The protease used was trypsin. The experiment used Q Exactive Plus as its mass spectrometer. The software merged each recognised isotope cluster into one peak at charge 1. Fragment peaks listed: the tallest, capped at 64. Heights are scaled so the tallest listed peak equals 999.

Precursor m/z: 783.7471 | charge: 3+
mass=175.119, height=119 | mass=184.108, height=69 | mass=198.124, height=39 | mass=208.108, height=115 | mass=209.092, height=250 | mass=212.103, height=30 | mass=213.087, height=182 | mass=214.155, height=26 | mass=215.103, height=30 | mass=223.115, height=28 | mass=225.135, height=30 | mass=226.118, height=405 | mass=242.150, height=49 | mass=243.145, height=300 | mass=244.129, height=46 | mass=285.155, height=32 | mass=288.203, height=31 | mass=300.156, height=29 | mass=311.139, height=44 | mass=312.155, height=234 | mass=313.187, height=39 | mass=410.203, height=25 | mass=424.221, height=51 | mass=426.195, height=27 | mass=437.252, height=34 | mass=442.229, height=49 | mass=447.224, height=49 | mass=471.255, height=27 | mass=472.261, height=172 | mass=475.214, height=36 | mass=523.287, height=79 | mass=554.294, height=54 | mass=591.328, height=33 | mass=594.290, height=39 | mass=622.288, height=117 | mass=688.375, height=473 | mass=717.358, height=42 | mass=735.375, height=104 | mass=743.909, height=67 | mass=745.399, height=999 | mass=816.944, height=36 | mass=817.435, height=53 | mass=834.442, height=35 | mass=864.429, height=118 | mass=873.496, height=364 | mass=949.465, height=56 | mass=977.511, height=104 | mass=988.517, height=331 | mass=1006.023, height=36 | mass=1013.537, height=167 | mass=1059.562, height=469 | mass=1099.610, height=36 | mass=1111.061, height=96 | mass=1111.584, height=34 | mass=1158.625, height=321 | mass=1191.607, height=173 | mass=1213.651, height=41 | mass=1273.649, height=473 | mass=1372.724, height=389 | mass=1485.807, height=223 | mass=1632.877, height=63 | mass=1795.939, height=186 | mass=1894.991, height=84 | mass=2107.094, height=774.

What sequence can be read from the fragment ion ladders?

The precursor has m/z 783.7471 and charge 3+, which gives a neutral mass of 2348.219 Da.

The y series is read from the C-terminus and starts from water plus a proton (19.018):
y1 175.119: +156.101 = R
y ion 591.328: +416.209 = residues not identified by this step
y ion 688.375: +97.047 = P
y ion 745.399: +57.024 = G
y ion 873.496: +128.097 = K
y ion 988.517: +115.021 = D
y ion 1059.562: +71.045 = A
y ion 1158.625: +99.063 = V
y ion 1273.649: +115.024 = D
y ion 1372.724: +99.075 = V
y ion 1485.807: +113.083 = L/I
y ion 1632.877: +147.070 = F
y ion 1795.939: +163.062 = Y
y ion 1894.991: +99.052 = V
Subtracting the last y ion from MH+: 454.24 = residues not identified by this step

b ladder, read from the N-terminal end, beginning with a proton (1.007):
b2 243.145: +242.138 = a mass that would fit E + L/I, or K + N
b ion 554.294: +311.149 = residues not identified by this step
b ion 717.358: +163.064 = Y
b ion 864.429: +147.071 = F
b ion 977.511: +113.082 = L/I
b ion 1191.607: +214.096 = a mass that would fit D + V

Given the precursor mass, the b ion at 243.145 and the y ion at 1894.991 break bonds that are 212.10 apart: a mass that would fit D + P

What the steps support is [gap 242.138][gap 212.10]VYFLVDVADKGP[gap 416.209]R; they leave the rest open. I and L are not distinguished.

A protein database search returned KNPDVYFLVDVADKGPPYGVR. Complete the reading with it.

242.138 = KN (calculated 242.138)
212.10 = PD (calculated 212.080)
416.209 = PYGV (calculated 416.206)
The whole peptide comes to 2348.216 Da, against 2348.219 measured.

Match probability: 99%
Ions assigned:
mz,ion
175.119,y1 +R
591.328,y5
688.375,y6 +P
745.399,y7 +G
873.496,y8 +K
437.252,y8(2+)
988.517,y9 +D
1059.562,y10 +A
1158.625,y11 +V
1273.649,y12 +D
1372.724,y13 +V
1485.807,y14 +L
1632.877,y15 +F
816.944,y15(2+)
1795.939,y16 +Y
1894.991,y17 +V
2107.094,y19 +PD
1111.061,y20(2+) +N
243.145,b2 +KN
554.294,b5 +PDV
717.358,b6 +Y
864.429,b7 +F
977.511,b8 +L
1191.607,b10 +VD
225.135,b2-H2O
226.118,b2-NH3
184.108,internal-NP-CO
212.103,internal-NP
213.087,internal-PD
215.103,internal-DV
244.129,internal-DK
311.139,internal-YF
312.155,internal-PDV
424.221,internal-YFL
622.288,internal-PDVYF
735.375,internal-PDVYFL